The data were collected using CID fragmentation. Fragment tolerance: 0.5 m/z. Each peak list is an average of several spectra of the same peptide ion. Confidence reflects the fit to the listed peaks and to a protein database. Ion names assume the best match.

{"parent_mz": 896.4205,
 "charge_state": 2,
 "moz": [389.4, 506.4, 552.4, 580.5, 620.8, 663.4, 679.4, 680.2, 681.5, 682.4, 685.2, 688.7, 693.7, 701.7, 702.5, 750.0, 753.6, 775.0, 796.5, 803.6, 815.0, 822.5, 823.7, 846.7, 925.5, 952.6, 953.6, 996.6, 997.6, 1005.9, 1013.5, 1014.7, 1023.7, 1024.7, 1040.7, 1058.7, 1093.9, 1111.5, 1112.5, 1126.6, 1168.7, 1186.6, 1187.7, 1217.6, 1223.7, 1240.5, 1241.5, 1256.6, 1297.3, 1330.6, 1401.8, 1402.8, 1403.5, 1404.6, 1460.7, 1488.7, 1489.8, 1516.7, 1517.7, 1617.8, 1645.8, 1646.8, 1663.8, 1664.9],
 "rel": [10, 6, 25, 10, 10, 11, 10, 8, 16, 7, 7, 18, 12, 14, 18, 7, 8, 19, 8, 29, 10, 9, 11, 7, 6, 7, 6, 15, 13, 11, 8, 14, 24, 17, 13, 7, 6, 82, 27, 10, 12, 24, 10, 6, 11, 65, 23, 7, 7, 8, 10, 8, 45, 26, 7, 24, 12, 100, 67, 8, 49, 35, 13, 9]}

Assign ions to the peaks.
y(3) (389.4) | y(4) (552.4) | y(5) (681.5) | y(6) (796.5) | y(7) (952.6) | y(8) (1023.7) | y(9) (1186.6) | y(11) (1401.8) | y(11)++ (701.7) | y(12)++ (775.0) | y(13)++ (803.6) | b(8) (996.6) | b(9) (1111.5) | b(10) (1240.5) | b(10)++ (620.8) | b(11) (1403.5) | b(11)++ (702.5) | b(12) (1516.7) | b(13) (1645.8) | y(5)-H2O (663.4) | y(9)-H2O (1168.7) | b(7)-H2O (822.5) | b(10)-NH3 (1223.7) | a(12) (1488.7) | a(13) (1617.8) | y(5) isotope (682.4) | y(8) isotope (1024.7) | b(9) isotope (1112.5) | y(9) isotope (1187.7) | b(10) isotope (1241.5) | y(11) isotope (1402.8) | b(11) isotope (1404.6) | b(12) isotope (1517.7) | b(13) isotope (1646.8)

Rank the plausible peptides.
WGFSQYARDEYIEK, 99%

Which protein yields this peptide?
Large ribosomal subunit protein uL16A (rpl1001, Q09127), residues 171 to 184; the same sequence is also encoded elsewhere (other genes: 1).

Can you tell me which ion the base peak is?
Ion: b(12). m/z: 1516.7. Corresponds to the first 12 residues (WGFSQYARDEYI), charge 1+.